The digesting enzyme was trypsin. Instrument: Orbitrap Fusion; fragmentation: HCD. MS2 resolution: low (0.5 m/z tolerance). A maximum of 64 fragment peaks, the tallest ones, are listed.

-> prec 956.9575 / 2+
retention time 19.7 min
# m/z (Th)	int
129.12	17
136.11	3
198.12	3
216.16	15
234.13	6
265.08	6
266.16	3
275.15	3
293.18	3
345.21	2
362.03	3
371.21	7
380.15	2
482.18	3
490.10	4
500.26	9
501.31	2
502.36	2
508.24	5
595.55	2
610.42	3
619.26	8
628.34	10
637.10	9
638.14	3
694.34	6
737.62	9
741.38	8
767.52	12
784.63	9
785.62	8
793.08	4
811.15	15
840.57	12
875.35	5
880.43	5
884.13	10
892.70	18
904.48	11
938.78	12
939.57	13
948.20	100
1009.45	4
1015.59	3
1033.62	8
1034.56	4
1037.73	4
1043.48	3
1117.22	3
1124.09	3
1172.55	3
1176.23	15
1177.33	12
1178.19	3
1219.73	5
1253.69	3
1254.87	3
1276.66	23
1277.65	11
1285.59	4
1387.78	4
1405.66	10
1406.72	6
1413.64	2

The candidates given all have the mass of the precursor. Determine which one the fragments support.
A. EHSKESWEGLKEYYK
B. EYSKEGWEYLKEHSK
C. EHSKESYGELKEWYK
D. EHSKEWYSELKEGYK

Selected: B, EYSKEGWEYLKEHSK. How many b and y ions does each candidate match? 3 for A, 26 for B, 3 for C and 5 for D.

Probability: 0.99
Matched peaks: y(2) 234.13 | y(3) 371.21 | y(4) 500.26 | y(5) 628.34 | y(6) 741.38 | y(7) 904.48 | y(8) 1033.62 | y(9) 1219.73 | y(10) 1276.66 | y(11) 1405.66 | y(12)++ 767.52 | y(13)++ 811.15 | y(14)++ 892.70 | b(2) 293.18 | b(3) 380.15 | b(4) 508.24 | b(5) 637.10 | b(6) 694.34 | b(7) 880.43 | b(8) 1009.45 | b(9) 1172.55 | b(10) 1285.59 | b(11) 1413.64 | b(13)++ 840.57 | y(1)-H2O 129.12 | y(2)-H2O 216.16 | y(4)-H2O 482.18 | y(8)-H2O 1015.59 | y(11)-H2O 1387.78 | b(2)-H2O 275.15 | b(3)-H2O 362.03 | b(4)-H2O 490.10 | b(5)-H2O 619.26 | a(2) 265.08 | prec-H2O++ 948.20 | imm. Y 136.11 | y(4) 13C 501.31 | b(5) 13C 638.14 | y(8) 13C 1034.56 | y(10) 13C 1277.65 | y(11) 13C 1406.72